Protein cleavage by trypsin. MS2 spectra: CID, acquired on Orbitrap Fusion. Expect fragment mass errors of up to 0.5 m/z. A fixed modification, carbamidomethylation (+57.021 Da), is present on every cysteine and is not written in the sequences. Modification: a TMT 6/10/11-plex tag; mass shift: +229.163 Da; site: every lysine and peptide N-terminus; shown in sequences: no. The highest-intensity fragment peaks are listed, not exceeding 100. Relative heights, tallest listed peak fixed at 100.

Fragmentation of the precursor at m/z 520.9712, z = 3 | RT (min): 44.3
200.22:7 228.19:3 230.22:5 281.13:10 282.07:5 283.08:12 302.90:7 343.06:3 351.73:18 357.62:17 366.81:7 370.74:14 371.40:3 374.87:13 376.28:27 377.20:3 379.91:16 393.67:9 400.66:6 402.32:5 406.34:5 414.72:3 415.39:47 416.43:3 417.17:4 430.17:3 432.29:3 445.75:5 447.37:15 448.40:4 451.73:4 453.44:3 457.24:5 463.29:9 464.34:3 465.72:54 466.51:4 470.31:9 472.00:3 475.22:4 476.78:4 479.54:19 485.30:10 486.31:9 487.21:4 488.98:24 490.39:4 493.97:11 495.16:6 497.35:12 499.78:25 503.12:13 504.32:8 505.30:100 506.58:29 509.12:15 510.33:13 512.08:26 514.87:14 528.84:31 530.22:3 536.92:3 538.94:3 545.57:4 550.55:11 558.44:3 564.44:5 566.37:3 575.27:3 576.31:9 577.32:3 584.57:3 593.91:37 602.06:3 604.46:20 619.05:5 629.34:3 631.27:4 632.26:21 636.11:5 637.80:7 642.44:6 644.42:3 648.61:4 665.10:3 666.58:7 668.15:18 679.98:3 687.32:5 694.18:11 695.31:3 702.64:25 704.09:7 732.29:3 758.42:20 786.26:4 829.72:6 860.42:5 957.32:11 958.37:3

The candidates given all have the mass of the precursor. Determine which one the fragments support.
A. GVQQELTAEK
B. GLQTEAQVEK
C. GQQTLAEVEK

B (GLQTEAQVEK).

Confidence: very strong
Identified fragments: y1 = 376.28 | y2 = 505.30 | y3 = 604.46 | b4 = 629.34 | b5 = 758.42 | b5 2+ = 379.91 | b6 2+ = 415.39 | b7 2+ = 479.54 | b8 2+ = 528.84 | b5-H2O 2+ = 370.74 | b7-H2O 2+ = 470.31 | y1 iso1 = 377.20